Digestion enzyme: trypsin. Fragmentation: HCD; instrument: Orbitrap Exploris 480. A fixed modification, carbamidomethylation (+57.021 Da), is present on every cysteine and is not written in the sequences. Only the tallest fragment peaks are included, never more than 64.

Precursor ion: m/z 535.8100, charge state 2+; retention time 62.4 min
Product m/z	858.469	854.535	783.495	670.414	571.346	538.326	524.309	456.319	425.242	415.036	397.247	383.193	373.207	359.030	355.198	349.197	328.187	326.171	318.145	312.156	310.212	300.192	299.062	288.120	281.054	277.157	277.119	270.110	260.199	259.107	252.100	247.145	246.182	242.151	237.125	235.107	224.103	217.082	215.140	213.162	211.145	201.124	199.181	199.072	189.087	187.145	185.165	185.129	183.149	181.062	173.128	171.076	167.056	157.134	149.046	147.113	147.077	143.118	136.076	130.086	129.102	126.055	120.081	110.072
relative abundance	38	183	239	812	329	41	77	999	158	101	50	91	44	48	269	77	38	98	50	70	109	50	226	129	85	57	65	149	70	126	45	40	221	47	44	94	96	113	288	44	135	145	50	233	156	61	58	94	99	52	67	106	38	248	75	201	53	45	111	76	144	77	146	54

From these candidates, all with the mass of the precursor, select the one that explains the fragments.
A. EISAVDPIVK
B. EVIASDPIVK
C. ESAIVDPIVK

ESAIVDPIVK, candidate C. b and y ions matched to peaks: 5 for A, 4 for B and 9 for C.

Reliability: 99%
Explained peaks: y4 at 456.319, y6 at 670.414, y5 at 571.346, AI-28 internal at 157.134, y7 at 783.495, b2-18 at 199.072, y2 at 246.182, y1 at 147.113, y8 at 854.535, IVDP internal at 425.242, a2 at 189.087, b3-18 at 270.110, y1-18 at 129.102, PI internal at 211.145, b3 at 288.120, b2 at 217.082, PIV internal at 310.212, PI-28 internal at 183.149, DPI internal at 326.171, AI internal at 185.129, b4-18 at 383.193, y1-17 at 130.086, VDP internal at 312.156, IV-28 internal at 185.165, IV internal at 213.162, IVD internal at 328.187